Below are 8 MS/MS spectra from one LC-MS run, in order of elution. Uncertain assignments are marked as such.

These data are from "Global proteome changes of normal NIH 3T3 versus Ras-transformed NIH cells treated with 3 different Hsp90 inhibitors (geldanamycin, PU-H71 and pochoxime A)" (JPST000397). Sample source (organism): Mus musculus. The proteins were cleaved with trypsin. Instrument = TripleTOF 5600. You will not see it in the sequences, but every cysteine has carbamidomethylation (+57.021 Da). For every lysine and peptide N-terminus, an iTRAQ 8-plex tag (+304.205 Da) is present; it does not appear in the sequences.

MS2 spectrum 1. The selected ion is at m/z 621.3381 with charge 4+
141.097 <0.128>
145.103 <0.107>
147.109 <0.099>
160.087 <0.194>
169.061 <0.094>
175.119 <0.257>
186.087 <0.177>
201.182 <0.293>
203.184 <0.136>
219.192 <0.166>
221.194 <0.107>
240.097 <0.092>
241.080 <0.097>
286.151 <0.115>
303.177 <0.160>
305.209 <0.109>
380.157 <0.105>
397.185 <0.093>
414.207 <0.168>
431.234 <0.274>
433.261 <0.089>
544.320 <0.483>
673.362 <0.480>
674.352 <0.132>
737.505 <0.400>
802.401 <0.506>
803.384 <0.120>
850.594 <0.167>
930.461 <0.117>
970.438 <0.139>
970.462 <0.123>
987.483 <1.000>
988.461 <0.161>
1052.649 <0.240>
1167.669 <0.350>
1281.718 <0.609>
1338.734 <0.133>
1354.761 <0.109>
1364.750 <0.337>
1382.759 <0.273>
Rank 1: KLSDDNTIGQEEIQQR, near certain
Monoisotopic mass: 2481.3285 Da; Mass error: -2.1 ppm; Share of listed intensity explained: 71%; Protein's organism: Mus musculus; Stretches of unproven order: S3-D4
Ions assigned:
y1 175.119
y2 303.177
y3 431.234
y4 544.320
y5 673.362
y6 802.401
y7 930.461
y8 987.483
b1 737.505
b2 850.594
b4 1052.649
b5 1167.669
b6 1281.718
b7 1382.759
y2-NH3 286.151
y3-NH3 414.207
y8-NH3 970.462
b7-H2O 1364.750
int(GQ) 186.087
intact tag 305.209

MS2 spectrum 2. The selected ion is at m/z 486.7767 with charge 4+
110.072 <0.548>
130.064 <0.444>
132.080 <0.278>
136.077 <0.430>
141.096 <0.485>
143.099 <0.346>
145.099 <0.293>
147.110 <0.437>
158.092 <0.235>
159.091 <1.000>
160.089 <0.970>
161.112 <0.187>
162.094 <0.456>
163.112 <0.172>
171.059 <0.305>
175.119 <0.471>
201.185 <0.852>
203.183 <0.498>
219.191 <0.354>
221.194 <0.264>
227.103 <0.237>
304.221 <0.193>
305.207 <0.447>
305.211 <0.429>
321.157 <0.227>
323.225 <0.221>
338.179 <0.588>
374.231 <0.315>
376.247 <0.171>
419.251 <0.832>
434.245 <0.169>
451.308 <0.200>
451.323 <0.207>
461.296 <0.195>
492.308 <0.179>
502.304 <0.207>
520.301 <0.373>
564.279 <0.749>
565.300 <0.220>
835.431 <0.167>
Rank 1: NTWELKPEYR, near certain
Monoisotopic mass: 1943.0726 Da; Mass error: +2.6 ppm; Share of listed intensity explained: 37%; Protein's organism: Mus musculus; Stretches of unproven order: W3-E4, L5-K6, P7-E8
Ions assigned:
y1 175.119
y2 338.179
y4 564.279
b1 419.251
b2 520.301
b4 835.431
y1-NH3 158.092
y2-NH3 321.157
a2 492.308
immonium Y 136.077
immonium W 159.091
intact tag 305.211

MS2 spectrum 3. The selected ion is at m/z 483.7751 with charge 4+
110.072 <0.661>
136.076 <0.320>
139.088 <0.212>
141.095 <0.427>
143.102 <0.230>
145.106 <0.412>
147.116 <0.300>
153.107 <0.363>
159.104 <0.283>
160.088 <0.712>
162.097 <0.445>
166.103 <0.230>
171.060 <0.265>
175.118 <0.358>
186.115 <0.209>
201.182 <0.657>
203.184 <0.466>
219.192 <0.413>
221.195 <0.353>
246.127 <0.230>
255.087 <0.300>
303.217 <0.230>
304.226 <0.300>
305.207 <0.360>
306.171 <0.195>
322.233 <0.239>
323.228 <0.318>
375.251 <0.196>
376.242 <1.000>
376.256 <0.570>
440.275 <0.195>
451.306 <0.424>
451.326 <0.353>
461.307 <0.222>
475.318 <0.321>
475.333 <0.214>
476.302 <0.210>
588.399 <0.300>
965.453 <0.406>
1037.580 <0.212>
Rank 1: AVLFCLSDDKR, very likely
Monoisotopic mass: 1931.0760 Da; Mass error: -2.4 ppm; Share of listed intensity explained: 12%; Protein's organism: Mus musculus; Stretches of unproven order: F4-C5, L6-K10
Ions assigned:
y1 175.118
y6 1037.580
b1 376.256
b2 475.318
b3 588.399

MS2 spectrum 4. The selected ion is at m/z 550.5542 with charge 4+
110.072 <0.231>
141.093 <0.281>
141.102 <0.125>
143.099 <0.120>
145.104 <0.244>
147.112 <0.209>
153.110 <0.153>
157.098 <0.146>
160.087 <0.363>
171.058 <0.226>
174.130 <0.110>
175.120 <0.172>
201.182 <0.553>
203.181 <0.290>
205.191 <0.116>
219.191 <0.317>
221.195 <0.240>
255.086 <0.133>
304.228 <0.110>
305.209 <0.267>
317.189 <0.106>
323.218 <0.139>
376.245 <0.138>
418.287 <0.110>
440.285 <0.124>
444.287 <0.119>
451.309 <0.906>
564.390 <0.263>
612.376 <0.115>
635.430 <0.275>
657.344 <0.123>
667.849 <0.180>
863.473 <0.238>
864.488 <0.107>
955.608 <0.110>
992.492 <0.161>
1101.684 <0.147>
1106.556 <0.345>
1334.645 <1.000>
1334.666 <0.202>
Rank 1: RWTDENIDMVALK, very likely
Monoisotopic mass: 2198.1979 Da; Mass error: -4.6 ppm; Share of listed intensity explained: 15%; Protein's organism: Mus musculus; Stretches of unproven order: R1-D4, I7-D8, M9-V10, A11-K13
Ions assigned:
y3 635.430
b4 863.473
b5 992.492
b6 1106.556
b8 1334.666
b8²⁺ 667.849

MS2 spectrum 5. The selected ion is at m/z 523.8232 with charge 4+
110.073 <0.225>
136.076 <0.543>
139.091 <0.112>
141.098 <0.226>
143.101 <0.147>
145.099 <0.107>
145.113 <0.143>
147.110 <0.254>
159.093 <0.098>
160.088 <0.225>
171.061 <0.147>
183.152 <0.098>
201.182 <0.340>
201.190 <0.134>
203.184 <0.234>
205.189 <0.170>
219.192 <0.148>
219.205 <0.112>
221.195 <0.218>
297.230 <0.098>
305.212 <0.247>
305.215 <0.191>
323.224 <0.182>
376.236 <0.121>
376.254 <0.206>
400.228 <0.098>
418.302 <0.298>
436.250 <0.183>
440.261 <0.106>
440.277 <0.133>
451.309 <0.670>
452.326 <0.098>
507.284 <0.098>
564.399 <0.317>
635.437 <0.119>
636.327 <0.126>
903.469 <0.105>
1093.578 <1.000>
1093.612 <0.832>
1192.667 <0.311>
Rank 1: LVEQLKLEAGVER, toss-up
Ions assigned:
y9³⁺ 440.277
b1 418.302
intact tag 305.212

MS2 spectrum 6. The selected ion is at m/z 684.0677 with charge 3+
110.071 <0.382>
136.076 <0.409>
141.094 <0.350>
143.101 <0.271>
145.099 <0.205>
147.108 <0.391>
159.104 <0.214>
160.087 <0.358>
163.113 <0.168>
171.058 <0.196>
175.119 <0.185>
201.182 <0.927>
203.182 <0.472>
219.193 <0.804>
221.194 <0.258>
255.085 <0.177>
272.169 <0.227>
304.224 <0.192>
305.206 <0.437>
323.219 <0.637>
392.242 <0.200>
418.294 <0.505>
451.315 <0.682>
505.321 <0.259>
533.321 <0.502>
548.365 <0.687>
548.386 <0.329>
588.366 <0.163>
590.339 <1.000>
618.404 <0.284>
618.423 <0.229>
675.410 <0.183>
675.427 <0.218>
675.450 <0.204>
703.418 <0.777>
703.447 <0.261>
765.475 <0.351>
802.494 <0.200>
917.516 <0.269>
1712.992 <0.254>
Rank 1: SLIFPNFEPLHK, near certain
Monoisotopic mass: 2049.1873 Da; Mass error: -2.9 ppm; Share of listed intensity explained: 16%; Protein's organism: Mus musculus; Stretches of unproven order: P5-L10
Ions assigned:
y1 451.315
y2 588.366
b1 392.242
b2 505.321
b3 618.404
b4 765.475
immonium H 110.071

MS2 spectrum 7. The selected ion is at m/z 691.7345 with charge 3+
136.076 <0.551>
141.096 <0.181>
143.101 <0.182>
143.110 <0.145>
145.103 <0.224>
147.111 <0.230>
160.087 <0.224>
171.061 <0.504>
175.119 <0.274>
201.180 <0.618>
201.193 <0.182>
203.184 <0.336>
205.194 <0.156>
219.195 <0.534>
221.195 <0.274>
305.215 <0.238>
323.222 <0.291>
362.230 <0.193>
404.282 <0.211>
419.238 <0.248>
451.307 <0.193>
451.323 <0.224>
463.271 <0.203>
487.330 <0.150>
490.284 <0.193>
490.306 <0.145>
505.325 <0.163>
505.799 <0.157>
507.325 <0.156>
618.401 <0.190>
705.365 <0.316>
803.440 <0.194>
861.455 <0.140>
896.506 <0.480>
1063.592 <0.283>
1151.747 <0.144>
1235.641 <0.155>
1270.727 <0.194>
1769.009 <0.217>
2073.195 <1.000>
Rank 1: TKGDFILVGDLMR, very likely
Monoisotopic mass: 2072.1914 Da; Mass error: -4.7 ppm; Share of listed intensity explained: 22%; Protein's organism: Mus musculus; Stretches of unproven order: T1-K2, G3-D4, F5-I6, L7-D10, L11-M12
Ions assigned:
y1 175.119
y3 419.238
y7 803.440
y9 1063.592
y11 1235.641
b4²⁺ 505.799
parent 2073.195

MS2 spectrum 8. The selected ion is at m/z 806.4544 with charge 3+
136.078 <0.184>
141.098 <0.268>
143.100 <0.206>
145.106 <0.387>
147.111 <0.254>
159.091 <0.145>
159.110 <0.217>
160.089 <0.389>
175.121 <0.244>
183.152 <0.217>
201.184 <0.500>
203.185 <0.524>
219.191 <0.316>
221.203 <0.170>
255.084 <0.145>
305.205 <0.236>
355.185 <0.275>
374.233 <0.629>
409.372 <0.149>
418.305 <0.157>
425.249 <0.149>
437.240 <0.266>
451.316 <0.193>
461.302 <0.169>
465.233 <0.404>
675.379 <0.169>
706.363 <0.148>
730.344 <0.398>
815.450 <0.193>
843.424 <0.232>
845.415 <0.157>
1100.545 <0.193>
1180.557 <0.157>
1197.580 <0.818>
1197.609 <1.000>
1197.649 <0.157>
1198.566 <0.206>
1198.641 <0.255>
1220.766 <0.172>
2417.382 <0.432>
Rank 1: CPLLKPWALTFSYGR, near certain
Monoisotopic mass: 2416.3551 Da; Mass error: -5.7 ppm; Share of listed intensity explained: 29%; Stretches of unproven order: C1-L3, W7-A8, T10-G14
Ions assigned:
y1 175.121
y6 730.344
y7 843.424
y9 1100.545
y10 1197.609
y11²⁺ 815.450
b3 675.379
b5 1220.766
y10-NH3 1180.557
a1 437.240
immonium Y 136.078
immonium W 159.091